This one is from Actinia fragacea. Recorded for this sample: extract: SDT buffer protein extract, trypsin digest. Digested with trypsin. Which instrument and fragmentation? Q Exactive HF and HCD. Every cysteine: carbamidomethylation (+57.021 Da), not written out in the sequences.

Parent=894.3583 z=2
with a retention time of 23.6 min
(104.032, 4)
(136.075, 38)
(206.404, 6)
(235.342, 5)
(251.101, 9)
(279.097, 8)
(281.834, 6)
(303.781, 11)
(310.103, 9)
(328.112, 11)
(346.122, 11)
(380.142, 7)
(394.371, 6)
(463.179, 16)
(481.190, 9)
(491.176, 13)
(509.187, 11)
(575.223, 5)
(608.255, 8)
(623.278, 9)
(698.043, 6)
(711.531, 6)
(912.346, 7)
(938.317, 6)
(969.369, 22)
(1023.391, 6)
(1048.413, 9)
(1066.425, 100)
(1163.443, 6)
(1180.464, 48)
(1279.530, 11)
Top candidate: ETDYVNPGCEGSCATK
Confidence: 90%
Chemical formula: C71H110N20O30S2 | Precursor error: -6.6 ppm | Matched intensity: 79% | Precursor neutral mass: 1786.702 Da | Order taken from the database: E1-D3, C9-E10, G11-K16
Annotated peaks: 623.278 -> y6+, 912.346 -> y8+, 969.369 -> y9+, 1066.425 -> y10+, 1180.464 -> y11+, 1279.530 -> y12+, 346.122 -> b3+, 509.187 -> b4+, 608.255 -> b5+, 1048.413 -> y10-H2O+, 1163.443 -> y11-NH3+, 328.112 -> b3-H2O+, 491.176 -> b4-H2O+, 481.190 -> a4+, 251.101 -> int(DY-CO), 279.097 -> int(DY), 380.142 -> int(TDY), 136.075 -> Imm-Y